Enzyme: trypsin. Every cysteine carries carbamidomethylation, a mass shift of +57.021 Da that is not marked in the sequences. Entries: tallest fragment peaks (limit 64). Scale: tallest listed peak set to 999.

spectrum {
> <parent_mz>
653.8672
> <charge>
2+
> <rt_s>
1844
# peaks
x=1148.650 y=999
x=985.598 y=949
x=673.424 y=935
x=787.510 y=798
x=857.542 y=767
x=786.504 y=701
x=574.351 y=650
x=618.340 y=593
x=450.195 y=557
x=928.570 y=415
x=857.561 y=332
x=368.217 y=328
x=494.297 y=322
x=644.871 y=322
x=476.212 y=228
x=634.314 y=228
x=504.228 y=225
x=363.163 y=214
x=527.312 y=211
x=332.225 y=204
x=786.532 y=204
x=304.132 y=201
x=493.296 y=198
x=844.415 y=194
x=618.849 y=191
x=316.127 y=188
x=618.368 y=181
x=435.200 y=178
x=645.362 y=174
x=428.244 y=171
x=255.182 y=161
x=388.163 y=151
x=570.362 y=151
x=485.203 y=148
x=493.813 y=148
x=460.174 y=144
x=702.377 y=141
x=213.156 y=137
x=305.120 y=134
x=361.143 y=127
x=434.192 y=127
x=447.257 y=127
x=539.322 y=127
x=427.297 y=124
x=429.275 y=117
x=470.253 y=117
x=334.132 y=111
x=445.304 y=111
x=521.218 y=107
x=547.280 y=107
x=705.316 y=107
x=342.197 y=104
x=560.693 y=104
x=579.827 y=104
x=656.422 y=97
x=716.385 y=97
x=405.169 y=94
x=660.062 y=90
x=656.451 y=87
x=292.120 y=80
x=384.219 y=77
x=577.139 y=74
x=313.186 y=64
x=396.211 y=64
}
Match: ASYGAALVELGKK (confidence 99%)
Modifications: none; Calculated monoisotopic mass: 1305.7293 Da; Error: -7.2 ppm; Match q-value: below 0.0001; Precursor neutral mass: 1305.720 Da; Order taken from the database: G11-K13
Labelled peaks:
y3: 332.225
y4: 445.304
y5: 574.351
y6: 673.424
y7: 786.504
y8: 857.542
y8²⁺: 429.275
y9: 928.570
y10: 985.598
y10²⁺: 493.296
y11: 1148.650
y12²⁺: 618.340
b5: 450.195
b7: 634.314
y4-H2O: 427.297
b3-H2O: 304.132
b4-H2O: 361.143
b9-H2O: 844.415
parent-H2O²⁺: 644.871
parent-NH3²⁺: 645.362
int. LV: 213.156
int. GAAL: 313.186
int. LVE: 342.197
int. YGAA: 363.163
int. ELGK: 428.244